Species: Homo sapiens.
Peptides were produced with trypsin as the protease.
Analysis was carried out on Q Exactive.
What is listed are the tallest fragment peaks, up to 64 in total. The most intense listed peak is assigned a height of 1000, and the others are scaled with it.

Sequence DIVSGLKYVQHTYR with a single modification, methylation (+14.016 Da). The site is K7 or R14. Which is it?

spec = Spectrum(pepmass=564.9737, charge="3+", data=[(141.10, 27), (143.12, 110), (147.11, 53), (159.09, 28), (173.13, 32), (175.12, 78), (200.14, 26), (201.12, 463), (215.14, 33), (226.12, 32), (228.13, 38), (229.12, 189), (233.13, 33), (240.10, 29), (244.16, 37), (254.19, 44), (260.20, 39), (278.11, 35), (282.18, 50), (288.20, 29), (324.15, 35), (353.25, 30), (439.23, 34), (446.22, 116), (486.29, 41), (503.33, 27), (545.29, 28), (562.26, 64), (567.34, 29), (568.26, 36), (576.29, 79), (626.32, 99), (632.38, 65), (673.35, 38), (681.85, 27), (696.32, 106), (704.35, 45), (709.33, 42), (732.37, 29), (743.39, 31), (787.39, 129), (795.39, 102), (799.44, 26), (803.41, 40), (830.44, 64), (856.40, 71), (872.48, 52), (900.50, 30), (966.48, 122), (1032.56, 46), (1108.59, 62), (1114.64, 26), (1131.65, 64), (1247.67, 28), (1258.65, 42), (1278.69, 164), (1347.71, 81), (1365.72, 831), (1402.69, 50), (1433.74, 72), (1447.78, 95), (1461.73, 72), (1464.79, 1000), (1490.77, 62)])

The observation of y1 at 175.12, y4 at 576.29 and y7 at 966.48 is consistent with K7 and inconsistent with R14. The answer is K7, corresponding to DIVSGLK[+14.0157]YVQHTYR.

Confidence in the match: fairly high
Explained peaks: 1464.79 (y12), 1365.72 (y11), 201.12 (a2), 229.12 (b2), 1278.69 (y10), 966.48 (y7), 1347.71 (y11-H2O), 576.29 (y4), 175.12 (y1), 1108.59 (y8), 872.48 (b8-H2O), 704.35 (y5), 803.41 (y6), 228.13 (VQ internal), 439.23 (y3), 200.14 (VQ-CO internal)